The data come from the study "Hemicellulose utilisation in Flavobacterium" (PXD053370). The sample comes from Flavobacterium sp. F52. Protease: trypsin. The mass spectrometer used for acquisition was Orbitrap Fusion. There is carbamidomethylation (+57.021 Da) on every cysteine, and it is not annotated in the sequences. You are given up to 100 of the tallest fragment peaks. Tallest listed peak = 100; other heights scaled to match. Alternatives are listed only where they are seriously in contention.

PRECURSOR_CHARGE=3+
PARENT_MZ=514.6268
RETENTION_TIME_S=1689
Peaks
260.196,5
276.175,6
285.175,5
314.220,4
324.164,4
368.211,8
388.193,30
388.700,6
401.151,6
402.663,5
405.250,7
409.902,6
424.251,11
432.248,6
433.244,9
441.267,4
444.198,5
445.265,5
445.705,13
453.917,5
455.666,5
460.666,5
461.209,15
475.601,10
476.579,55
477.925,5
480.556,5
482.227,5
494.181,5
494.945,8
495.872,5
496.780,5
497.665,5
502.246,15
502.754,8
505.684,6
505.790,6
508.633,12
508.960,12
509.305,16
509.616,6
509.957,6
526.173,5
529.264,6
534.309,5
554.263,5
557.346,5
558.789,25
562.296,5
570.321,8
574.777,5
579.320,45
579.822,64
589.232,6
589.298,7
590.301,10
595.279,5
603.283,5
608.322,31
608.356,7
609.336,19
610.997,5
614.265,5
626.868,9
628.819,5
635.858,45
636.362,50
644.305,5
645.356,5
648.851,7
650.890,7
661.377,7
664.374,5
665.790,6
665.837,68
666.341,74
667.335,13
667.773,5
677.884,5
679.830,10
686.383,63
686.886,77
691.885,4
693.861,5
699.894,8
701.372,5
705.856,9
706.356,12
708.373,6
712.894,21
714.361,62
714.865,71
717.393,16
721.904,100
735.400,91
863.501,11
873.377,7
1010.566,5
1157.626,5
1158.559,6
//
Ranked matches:
1) VATLFFKPEAYKK	99%
Mods: none
Chemical formula: C76H116N16O18
Calculated monoisotopic mass: 1540.8654 Da
Explained intensity: 41%
Bonds covered: 8 of 12
Order not fixed by the main ion series: P8-E9, A10-K13
Matched peaks: 509.305 [y4], 735.400 [y6], 368.211 [y6 2+], 863.501 [y7], 432.248 [y7 2+], 1010.566 [y8], 505.790 [y8 2+], 1157.626 [y9], 579.320 [y9 2+], 635.858 [y10 2+], 686.383 [y11 2+], 721.904 [y12 2+], 717.393 [y6-H2O], 496.780 [y8-H2O 2+], 570.321 [y9-H2O 2+], 626.868 [y10-H2O 2+], 677.884 [y11-NH3 2+], 712.894 [y12-H2O 2+], 661.377 [b6-H2O], 508.633 [precursor-H2O 3+], 508.960 [precursor-NH3 3+], 433.244 [int ATLF], 589.298 [int PEAYK], 636.362 [y10 2+ iso1], 686.886 [y11 2+ iso1]